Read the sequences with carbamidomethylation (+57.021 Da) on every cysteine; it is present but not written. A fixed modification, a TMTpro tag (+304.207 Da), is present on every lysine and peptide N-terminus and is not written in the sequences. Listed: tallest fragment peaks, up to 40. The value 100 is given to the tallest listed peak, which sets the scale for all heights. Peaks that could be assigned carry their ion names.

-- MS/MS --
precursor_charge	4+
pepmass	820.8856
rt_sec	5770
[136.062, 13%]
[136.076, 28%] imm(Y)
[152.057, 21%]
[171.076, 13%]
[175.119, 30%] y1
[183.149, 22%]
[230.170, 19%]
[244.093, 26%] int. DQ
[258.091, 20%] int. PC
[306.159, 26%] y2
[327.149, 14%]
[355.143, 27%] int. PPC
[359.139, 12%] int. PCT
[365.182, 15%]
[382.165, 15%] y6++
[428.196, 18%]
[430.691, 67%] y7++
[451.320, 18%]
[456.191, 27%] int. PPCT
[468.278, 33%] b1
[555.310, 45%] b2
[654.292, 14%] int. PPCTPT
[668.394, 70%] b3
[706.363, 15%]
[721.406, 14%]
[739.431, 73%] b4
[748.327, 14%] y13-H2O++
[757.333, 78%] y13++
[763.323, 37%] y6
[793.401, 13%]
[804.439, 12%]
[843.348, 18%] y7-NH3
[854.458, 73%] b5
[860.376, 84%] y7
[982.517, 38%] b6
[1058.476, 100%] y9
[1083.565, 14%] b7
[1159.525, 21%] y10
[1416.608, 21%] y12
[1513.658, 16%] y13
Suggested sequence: YSLADQTSGDQSPLPPCTPTPPCAEMR (confidence 99%)
Molecular formula: C132[13C]7H219N35[15N]2O48S3
Matched intensity: 83%
Backbone bonds with an ion: 15 of 26
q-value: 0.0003
Neutral mass: 3279.513 Da

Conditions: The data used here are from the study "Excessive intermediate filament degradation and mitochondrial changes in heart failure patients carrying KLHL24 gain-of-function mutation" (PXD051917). Organism: Homo sapiens. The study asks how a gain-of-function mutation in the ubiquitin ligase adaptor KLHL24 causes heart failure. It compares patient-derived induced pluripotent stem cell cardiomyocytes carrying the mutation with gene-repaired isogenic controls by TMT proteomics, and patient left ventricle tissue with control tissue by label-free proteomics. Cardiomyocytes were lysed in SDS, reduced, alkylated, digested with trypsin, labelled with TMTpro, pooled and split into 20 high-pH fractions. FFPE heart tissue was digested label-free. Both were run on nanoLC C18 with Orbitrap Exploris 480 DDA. The sample was digested using trypsin. Note that the data were acquired on Orbitrap Exploris 480 with HCD fragmentation.